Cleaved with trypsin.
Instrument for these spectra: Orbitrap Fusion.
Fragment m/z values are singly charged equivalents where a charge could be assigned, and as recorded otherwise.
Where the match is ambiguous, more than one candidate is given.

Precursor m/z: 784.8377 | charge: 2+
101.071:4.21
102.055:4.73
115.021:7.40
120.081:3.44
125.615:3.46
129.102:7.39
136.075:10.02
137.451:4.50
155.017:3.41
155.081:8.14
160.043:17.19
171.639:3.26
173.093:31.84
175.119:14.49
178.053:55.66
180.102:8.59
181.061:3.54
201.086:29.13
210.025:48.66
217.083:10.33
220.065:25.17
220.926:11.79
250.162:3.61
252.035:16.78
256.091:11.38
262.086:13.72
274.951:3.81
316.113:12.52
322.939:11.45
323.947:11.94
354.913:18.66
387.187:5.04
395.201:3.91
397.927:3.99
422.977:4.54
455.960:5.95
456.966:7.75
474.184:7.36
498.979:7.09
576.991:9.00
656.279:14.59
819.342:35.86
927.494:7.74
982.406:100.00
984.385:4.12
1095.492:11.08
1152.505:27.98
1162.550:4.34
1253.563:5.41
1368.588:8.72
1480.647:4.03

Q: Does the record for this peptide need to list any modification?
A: Yes, modified as follows: carbamidomethylation on C9.

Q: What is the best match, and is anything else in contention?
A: AEDTGIYYC[Carbamidomethyl]TTGFA
Reliability: probable
Competing matches: none found

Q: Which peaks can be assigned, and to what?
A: 982.406 -> y8, 819.342 -> y7, 173.093 -> a2, 201.086 -> b2, 1152.505 -> y10, 656.279 -> y6, 262.086 -> internal-C[Carbamidomethyl]T, 316.113 -> b3, 1095.492 -> y9, 217.083 -> internal-DT, 136.075 -> imm(Y), 1368.588 -> y12, 474.184 -> b5, 1253.563 -> y11, 387.187 -> internal-DTGI, 102.055 -> imm(E), 395.201 -> y4, 120.081 -> imm(F)